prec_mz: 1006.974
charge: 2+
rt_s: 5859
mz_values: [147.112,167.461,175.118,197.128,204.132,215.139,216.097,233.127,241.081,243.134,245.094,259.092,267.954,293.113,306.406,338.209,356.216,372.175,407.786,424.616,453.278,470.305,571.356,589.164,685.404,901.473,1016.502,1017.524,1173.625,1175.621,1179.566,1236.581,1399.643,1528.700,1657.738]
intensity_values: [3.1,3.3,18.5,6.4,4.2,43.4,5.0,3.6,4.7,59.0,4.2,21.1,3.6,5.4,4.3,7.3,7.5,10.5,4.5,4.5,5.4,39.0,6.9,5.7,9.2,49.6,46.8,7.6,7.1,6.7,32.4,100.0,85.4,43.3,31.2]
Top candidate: ELLEEYGYDSENTPVVR
Confidence: near certain
PTMs: none
Elemental formula: C88H133N21O33
Explained intensity: 91%
Bond coverage: 12 of 16
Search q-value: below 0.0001
Order not shown by the fragments: E1-L2, S10-E11, P14-V16
Fragment annotation: 1236.581 [y11], 1399.643 [y12], 243.134 [b2], 901.473 [y8], 1016.502 [y9], 215.139 [a2], 1528.700 [y13], 470.305 [y4], 1179.566 [y10], 1657.738 [y14], 259.092 [EE internal], 175.118 [y1], 372.175 [LEE internal], 685.404 [y6], 356.216 [b3], 338.209 [b3-H2O], 571.356 [y5], 197.128 [PV internal], 453.278 [y4-NH3], 293.113 [EY internal], 216.097 [NT internal], 241.081 [EE-H2O internal]

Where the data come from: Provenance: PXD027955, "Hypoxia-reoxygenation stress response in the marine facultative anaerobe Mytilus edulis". Material from Mytilus edulis was analysed. Sample conditions: material: digestive gland mitochondria; extract: phosphoprotein enrichment; treatment: normoxic control. The proteins had been digested by trypsin. Instrument of acquisition: Q Exactive.